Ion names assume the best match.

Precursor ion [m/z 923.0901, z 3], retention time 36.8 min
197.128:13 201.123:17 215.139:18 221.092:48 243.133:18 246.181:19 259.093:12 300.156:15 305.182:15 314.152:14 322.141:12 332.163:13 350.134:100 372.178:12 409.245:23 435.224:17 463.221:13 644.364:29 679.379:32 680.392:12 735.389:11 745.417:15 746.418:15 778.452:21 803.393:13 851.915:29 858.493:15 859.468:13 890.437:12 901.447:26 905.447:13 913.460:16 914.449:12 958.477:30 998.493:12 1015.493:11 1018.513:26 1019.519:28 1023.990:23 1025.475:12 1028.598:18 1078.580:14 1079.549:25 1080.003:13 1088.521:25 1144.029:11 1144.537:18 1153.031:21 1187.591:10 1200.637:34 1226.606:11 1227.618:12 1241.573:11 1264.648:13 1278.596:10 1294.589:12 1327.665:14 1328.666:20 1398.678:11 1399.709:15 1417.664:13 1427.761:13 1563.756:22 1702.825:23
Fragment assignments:
mz,ion
215.139,internal EI-CO
221.092,b2
243.133,internal EI
246.181,y2
259.093,internal EE
300.156,internal GEI
322.141,a3
350.134,b3
372.178,internal EIE
409.245,y3
435.224,a4
463.221,b4
679.379,y6
778.452,y7
851.915,y15^2
901.447,y16^2
958.477,y17^2
1023.990,y18^2
1028.598,y9
1080.003,y19-NH3^2
1088.521,y19^2
1144.029,y20-H2O^2
1144.537,y20-H2O^2 M+1
1153.031,y20^2
1200.637,y11
1427.761,y13
1702.825,y15
Suggested sequence: YGEIEEMNVC(cam)DNLGDHLVGNVYVK
Probability: 99%
Next best: nothing close
Elemental formula: C119H183N31O41S2; Theoretical neutral mass: 2766.2629 Da; Backbone bonds with an ion: 15 of 23; Residues whose order the peaks leave open: Y1-G2, C10-D11, N12-L13, G14-D15, H16-L17, G19-V21, V23-K24

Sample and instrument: Material from Pocillopora acuta was analysed. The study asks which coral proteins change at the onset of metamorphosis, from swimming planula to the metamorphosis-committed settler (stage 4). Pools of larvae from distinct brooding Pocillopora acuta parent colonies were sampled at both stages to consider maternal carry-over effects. Conditions of this sample: material: whole larvae (pool of 10); time: stage 4 settler. Digestion of the proteins employed trypsin. Spectra were acquired by HCD fragmentation; the instrument was Q Exactive HF.